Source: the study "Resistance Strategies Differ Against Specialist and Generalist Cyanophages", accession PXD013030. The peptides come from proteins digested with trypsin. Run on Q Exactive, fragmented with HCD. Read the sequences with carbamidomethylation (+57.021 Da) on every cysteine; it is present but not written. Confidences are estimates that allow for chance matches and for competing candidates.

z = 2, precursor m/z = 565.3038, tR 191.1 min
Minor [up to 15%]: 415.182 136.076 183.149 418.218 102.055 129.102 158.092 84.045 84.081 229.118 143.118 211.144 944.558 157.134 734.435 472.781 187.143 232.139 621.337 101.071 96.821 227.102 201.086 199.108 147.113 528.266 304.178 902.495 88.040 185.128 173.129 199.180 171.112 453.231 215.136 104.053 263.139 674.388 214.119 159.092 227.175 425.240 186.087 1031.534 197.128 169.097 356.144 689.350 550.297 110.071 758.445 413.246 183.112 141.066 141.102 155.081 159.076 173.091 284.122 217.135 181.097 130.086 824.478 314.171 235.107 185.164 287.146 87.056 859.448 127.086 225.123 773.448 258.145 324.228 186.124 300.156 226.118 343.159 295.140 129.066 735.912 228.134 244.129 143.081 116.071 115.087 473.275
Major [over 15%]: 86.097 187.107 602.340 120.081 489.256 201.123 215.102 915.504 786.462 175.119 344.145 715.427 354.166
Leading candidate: DVEALLAWGR
Chance of being right: 99%
Modified residues: none | Bonds covered: 8 of 9 | Observed mass: 1128.593 Da | Residues the ladder does not order: D1-V2
Fragment annotation: 84.045 is imm E-H2O, 86.097 is imm L/I, 88.040 is a1, 102.055 is imm E, 157.134 is AL-CO internal, 158.092 is y1-NH3, 159.092 is imm W, 173.091 is EA-CO internal, 175.119 is y1, 185.128 is AL internal, 187.107 is a2, 199.180 is LL-CO internal, 201.086 is EA internal, 201.123 is VE-CO internal, 215.102 is b2, 227.175 is LL internal, 229.118 is VE internal, 232.139 is y2, 300.156 is VEA internal, 314.171 is EAL internal, 344.145 is b3, 415.182 is b4, 418.218 is y3, 489.256 is y4, 528.266 is b5, 602.340 is y5, 715.427 is y6, 786.462 is y7, 915.504 is y8